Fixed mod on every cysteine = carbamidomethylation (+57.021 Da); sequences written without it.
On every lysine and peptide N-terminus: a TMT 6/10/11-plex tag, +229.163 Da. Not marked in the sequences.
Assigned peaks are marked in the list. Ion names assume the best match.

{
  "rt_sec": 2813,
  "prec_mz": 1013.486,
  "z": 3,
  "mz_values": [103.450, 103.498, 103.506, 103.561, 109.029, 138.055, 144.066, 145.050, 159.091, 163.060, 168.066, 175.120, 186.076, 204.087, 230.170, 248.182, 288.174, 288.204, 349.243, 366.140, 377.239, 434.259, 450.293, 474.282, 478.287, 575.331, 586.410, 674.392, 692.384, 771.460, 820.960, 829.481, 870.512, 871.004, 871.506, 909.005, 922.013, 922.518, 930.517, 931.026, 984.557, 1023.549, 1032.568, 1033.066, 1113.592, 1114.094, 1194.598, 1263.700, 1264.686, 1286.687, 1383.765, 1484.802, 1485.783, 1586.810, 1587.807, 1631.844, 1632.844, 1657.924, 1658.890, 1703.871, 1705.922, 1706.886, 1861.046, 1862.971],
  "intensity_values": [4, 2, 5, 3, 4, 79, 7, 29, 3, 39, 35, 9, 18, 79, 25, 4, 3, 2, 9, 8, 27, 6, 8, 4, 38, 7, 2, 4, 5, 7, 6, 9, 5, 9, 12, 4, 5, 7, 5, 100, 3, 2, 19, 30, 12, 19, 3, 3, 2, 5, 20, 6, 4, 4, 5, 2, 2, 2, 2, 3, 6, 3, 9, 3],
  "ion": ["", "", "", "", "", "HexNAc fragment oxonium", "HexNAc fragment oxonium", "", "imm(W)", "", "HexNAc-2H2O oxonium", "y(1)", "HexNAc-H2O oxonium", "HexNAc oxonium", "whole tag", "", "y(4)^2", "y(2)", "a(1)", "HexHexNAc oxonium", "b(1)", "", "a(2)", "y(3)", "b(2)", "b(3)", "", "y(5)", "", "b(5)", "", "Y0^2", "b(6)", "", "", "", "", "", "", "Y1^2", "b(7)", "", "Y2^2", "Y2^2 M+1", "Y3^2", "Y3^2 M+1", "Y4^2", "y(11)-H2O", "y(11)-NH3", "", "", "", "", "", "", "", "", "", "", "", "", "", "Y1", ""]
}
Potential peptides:
1) FTPPVVN(HexNAc2Hex6)VTWLR selected as M+2, 0.90
Calculated mass: 3035.4311 Da
Matched intensity: 73%
Bond coverage: 10 of 11
Protein match: HLA class II histocompatibility antigen, DR alpha chain (HLA-DRA, P01903)
Taxon: Homo sapiens
Precursor neutral mass: 3037.436 Da (M+2 peak)

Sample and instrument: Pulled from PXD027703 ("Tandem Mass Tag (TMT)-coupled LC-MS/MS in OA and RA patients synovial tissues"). Sample source (organism): Homo sapiens. Protein digestion was performed with trypsin. Instrument: Q Exactive (fragmentation by HCD).